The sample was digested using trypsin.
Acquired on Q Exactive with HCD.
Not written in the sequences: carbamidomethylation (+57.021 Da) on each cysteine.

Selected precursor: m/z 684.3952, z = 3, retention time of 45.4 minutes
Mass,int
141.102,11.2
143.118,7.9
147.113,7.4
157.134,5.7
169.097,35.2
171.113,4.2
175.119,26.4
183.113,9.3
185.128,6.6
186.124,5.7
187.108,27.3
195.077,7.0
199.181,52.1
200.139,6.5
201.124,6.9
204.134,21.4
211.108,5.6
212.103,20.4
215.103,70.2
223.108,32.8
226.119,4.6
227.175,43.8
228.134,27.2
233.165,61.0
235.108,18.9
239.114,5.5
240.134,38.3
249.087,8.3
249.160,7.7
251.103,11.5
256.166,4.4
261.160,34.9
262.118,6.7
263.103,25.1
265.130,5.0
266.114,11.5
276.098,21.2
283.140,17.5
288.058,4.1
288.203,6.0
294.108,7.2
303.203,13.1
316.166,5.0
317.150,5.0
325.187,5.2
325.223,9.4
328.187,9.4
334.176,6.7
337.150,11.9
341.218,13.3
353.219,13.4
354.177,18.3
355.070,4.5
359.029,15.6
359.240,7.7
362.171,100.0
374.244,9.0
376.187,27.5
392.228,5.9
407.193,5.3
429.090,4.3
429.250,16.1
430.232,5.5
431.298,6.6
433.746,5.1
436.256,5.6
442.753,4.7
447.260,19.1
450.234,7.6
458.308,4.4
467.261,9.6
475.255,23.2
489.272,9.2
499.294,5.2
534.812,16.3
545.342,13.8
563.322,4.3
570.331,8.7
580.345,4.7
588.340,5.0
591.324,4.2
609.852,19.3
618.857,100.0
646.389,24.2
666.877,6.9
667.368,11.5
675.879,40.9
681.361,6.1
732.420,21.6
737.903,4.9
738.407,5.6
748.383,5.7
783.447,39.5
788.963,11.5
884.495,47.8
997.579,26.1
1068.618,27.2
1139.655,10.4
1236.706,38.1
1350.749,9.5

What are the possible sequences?
VDFIIINPAALTHTSVALR
Conf.: 99%
Next best: n/a

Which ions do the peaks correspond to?
141.10 internal PA-CO; 143.12 internal VA-CO; 157.13 internal AL-CO; 169.10 internal PA; 171.11 internal VA; 175.12 y1; 185.13 internal AL; 187.11 a2; 199.18 internal II-CO; 200.14 internal IN-CO; 212.10 internal NP; 215.10 b2; 227.18 internal II; 228.13 internal IN; 233.17 internal FI-CO; 235.11 internal DF-CO; 239.11 internal TH; 240.13 internal PAA; 256.17 internal AAL; 261.16 internal FI; 263.10 internal DF; 283.14 internal NPA; 288.20 y2; 325.19 internal INP; 334.18 a3; 341.22 internal IIN; 353.22 internal PAAL; 354.18 internal NPAA; 359.24 y3; 362.17 b3; 374.24 internal FII; 376.19 internal DFI; 392.23 y7 2+; 433.75 y8-H2O 2+; 442.75 y8 2+; 447.26 a4; 458.31 y4; 475.26 b4; 489.27 internal DFII; 499.29 y9 2+; 534.81 y10 2+; 545.34 y5; 570.33 y11 2+; 588.34 b5; 591.32 internal PAALTH; 609.85 y12-H2O 2+; 618.86 y12 2+; 646.39 y6; 666.88 y13-H2O 2+; 667.37 y13-NH3 2+; 675.88 y13 2+; 732.42 y14 2+; 783.45 y7; 788.96 y15 2+; 884.50 y8; 997.58 y9; 1068.62 y10; 1139.66 y11; 1236.71 y12; 1350.75 y13

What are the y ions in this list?
y1, y2, y3, y4, y5, y6, y7, y8, y9, y10, y11, y12, y13, y14 and y15.

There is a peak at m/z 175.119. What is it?
Assignment for m/z 175.119: y1, i.e. the last residue (R), charge 1+.

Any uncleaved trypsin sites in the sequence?
Missed sites: 0.

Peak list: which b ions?
b2, b3, b4 and b5.